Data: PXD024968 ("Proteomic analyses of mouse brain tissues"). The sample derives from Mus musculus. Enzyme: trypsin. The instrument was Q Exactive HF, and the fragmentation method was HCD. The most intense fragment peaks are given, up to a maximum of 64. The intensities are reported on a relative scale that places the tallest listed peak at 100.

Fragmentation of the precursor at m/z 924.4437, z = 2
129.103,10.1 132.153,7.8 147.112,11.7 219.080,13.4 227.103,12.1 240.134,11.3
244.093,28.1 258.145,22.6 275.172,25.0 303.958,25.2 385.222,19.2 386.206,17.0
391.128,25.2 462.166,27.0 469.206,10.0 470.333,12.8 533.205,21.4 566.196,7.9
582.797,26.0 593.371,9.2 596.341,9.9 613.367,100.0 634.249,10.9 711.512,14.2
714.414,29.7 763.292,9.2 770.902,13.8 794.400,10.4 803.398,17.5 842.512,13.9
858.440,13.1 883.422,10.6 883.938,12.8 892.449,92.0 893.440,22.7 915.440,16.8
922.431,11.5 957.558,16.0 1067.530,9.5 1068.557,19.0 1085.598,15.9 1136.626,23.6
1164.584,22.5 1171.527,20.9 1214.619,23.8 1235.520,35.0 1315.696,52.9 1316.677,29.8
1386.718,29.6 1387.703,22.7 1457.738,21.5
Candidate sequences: {"DQM[Oxidation]AATEQDKTPLQQK": "secure"}
Modifications: oxidation on M3
Formula: C75H126N22O30S
Theoretical neutral mass: 1846.8731 Da
Precursor error: -0.1 ppm
Intensity explained: 68%
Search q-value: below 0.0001
Organism: Mus musculus
Measured neutral mass: 1846.873 Da
Order not fixed by the main ion series: D1-Q2, Q8-D9, P12-Q14
Explained peaks: 129.103 [y1-H2O+], 147.112 [y1+], 219.080 [M[Oxidation]A internal], 244.093 [b2+], 258.145 [y2-NH3+], 275.172 [y2+], 385.222 [y3-H2O+], 386.206 [y3-NH3+], 391.128 [b3+], 462.166 [b4+], 469.206 [b5-CH4SO+], 533.205 [b5+], 596.341 [y5-NH3+], 613.367 [y5+], 634.249 [b6+], 714.414 [y6+], 763.292 [b7+], 794.400 [y14-NH3++], 842.512 [y7+], 892.449 [parent-CH4SO++], 915.440 [parent-H2O++], 1068.557 [y9-NH3+], 1085.598 [y9+], 1171.527 [b11-CH4SO+], 1214.619 [y10+], 1235.520 [b11+], 1315.696 [y11+], 1386.718 [y12+], 1457.738 [y13+]